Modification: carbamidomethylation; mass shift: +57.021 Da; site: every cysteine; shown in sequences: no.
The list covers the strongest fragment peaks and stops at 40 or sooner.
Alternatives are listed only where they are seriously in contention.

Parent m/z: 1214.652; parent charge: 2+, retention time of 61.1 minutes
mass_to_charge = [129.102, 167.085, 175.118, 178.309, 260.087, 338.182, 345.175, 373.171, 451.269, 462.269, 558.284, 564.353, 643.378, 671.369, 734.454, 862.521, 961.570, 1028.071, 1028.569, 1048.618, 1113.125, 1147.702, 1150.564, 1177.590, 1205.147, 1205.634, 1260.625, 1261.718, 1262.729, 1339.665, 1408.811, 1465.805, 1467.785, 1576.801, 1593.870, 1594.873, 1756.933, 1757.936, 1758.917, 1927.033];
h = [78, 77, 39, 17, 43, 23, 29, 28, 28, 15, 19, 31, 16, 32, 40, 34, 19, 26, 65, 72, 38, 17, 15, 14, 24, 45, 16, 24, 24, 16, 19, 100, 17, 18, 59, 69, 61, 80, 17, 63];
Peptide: SDGIKGLYQGFNVSVQGIIIYR at M+1 - 90%
Molecular formula: C111H175N29O32
Monoisotopic mass: 2426.2958 Da
Neutral mass: 2427.289 Da (M+1 peak)
Assignments: 1465.805 = y13, 1757.936 = y15 13C, 1048.618 = y9, 1594.873 = y14 13C, 1028.569 = y18(2+) 13C, 1927.033 = y17, 1756.933 = y15, 1593.870 = y14, 1205.634 = prec-NH3(2+), 260.087 = b3, 734.454 = y6, 175.118 = y1, 1113.125 = y20(2+), 862.521 = y7, 671.369 = b7, 564.353 = y4, 345.175 = a4, 451.269 = y3, 373.171 = b4, 1028.071 = y18(2+), 1262.729 = y11 13C, 1205.147 = prec-H2O(2+), 1261.718 = y11, 338.182 = y2, 558.284 = b6, 961.570 = y8, 1408.811 = y12, 1147.702 = y10, 643.378 = a7, 462.269 = int KGLY

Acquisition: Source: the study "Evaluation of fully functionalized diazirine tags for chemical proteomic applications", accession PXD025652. The sample material stems from Homo sapiens. Proteins were digested with trypsin. Precursors were fragmented using HCD; instrument: Orbitrap Fusion Lumos.